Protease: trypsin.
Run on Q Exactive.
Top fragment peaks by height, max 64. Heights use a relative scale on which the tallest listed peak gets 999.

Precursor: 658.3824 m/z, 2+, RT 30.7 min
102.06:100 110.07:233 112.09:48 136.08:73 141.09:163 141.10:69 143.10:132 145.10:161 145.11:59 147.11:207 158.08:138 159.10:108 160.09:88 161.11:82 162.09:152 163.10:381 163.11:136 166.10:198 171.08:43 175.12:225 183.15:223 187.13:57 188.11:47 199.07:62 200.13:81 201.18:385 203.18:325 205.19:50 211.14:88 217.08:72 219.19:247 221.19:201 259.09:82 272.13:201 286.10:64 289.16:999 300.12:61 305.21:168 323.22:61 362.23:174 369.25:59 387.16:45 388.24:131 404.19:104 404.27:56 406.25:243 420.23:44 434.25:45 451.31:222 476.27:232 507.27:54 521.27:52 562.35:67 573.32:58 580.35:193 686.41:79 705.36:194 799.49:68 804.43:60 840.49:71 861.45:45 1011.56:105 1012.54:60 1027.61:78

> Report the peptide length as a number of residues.
It contains 9 residues.

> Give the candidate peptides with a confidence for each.
* (itraq8)-GNPILLDNR (99%)

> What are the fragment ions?
175.12: y1
289.16: y2
404.19: y3
840.49: y7
476.27: b2
573.32: b3
686.41: b4
799.49: b5
1027.61: b7
272.13: y2-NH3
387.16: y3-NH3
112.09: imm. R-NH3

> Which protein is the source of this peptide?
Snake venom 5'-nucleotidase (T4D_16498, A0A0V1FTI9), residues 299 to 307; it is shared, with other genes numbering 3.

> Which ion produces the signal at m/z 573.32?
At m/z 573.32 the ion is b3, which denotes the first 3 residues (GNP), charge 1+.